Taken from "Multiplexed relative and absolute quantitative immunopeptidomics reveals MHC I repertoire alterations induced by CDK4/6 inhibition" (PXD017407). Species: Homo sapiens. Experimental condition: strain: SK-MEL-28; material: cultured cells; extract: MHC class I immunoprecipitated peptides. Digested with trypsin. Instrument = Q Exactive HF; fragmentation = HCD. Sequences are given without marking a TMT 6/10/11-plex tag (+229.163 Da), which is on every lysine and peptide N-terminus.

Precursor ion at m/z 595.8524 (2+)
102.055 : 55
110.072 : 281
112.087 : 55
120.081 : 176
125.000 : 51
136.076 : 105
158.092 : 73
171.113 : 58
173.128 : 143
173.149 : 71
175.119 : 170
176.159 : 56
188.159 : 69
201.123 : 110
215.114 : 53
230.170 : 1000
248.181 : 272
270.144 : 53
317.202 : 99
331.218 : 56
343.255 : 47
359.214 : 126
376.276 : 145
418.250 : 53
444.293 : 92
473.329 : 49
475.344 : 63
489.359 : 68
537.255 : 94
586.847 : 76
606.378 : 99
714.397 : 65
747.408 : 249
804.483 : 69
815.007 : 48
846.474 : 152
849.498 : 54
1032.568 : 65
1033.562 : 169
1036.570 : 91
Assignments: 175.119: y1 +R, 444.293: y4 +VLG, 317.202: b1 +S, 418.250: b2 +T, 747.408: b5 +ISE, 846.474: b6 +V, 158.092: y1-NH3, 215.114: y2-NH3, 586.847: precursor-H2O^2, 102.055: Imm-E, 112.087: Imm-R-NH3, 230.170: tag ion
Best candidate: STISEVLGR 99%
PTMs: only the fixed ones; Formula: C48[13C]4H92N13[15N]O17; Intensity explained: 44%; Cleavages seen: 5 of 8; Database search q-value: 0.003; Organism: Homo sapiens; Observed mass: 1189.690 Da; Peptide ends: one end was not made by the enzyme; Order taken from the database: I3-E5, L7-G8